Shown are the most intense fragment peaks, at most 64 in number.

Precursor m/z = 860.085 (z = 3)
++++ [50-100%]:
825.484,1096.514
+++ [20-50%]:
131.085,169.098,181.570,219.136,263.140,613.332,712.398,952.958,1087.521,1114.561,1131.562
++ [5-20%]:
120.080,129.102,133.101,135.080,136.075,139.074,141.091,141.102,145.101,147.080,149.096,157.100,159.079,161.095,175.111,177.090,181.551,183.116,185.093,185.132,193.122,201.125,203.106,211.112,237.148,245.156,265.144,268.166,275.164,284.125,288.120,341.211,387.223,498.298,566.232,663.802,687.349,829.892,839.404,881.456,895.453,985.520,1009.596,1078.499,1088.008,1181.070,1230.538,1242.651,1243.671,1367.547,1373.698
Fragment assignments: 219.136 [y2], 387.223 [y4], 498.298 [b4], 613.332 [b5], 712.398 [b6], 825.484 [b7], 985.520 [b8], 1114.561 [b9], 1242.651 [b10], 1373.698 [b11], 687.349 [b11^2+], 895.453 [b15^2+], 952.958 [b16^2+], 1096.514 [b19^2+], 201.125 [y2-H2O], 829.892 [b14-H2O^2+], 1087.521 [b19-H2O^2+], 1088.008 [b19-NH3^2+], 141.102 [int(PA-CO)], 169.098 [int(PA)], 268.166 [int(PAV)], 284.125 [int(ADP)], 288.120 [int(DTA)]
Peptide call: ERLVDVIC[+57.0215]EKMSESLDTADPAVT, probability 99%
Intensity explained: 54%
Bond coverage: 12 of 22
Neutral mass: 2577.233 Da
Cleavage: one end was not made by the enzyme
Order taken from the database: E1-V4, S12-L15, T17-D19, P20-A21, V22-T23

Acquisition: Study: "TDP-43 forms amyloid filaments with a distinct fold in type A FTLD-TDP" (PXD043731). This sample is of Homo sapiens origin. Proteins were subjected to digestion with chymotrypsin. The instrument was Orbitrap Eclipse, and the fragmentation method was HCD.